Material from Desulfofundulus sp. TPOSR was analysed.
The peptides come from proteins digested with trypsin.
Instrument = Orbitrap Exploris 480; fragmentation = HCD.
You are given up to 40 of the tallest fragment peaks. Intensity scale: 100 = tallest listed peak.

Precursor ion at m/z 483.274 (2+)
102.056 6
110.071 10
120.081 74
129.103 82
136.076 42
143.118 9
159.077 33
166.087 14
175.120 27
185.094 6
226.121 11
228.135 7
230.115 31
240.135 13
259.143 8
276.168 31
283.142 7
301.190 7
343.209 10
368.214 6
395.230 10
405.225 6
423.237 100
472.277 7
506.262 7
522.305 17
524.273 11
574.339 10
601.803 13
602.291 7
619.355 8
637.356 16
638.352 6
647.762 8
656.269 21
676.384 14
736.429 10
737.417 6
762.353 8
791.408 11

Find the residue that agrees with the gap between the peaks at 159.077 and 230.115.
Here the gap is 71.038, a match for alanine (A) with its residue mass of 71.037.

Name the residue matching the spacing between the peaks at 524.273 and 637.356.
The two peaks differ by 113.083; this matches leucine or isoleucine (L/I), residue mass 113.084.

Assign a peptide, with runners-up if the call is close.
TGAVIEKTF
Confidence in the match: good

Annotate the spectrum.
y1 +F = 166.087, y3 +KT = 395.230, y4 +E = 524.273, y5 +I = 637.356, y6 +V = 736.429, b2 +TG = 159.077, b3 +A = 230.115, y4-H2O = 506.262, internal GAV = 228.135, internal IEKT = 472.277, immonium E = 102.056, immonium F = 120.081

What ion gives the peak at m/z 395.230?
m/z 395.230 is labelled y3, which refers to the last 3 residues (KTF), charge 1+.

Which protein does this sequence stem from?
Elongation factor P (efp, A0A6N7IPY8, Desulfofundulus thermobenzoicus), residues 46 to 54; it is shared, with other genes numbering 1.

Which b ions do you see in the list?
b2 and b3.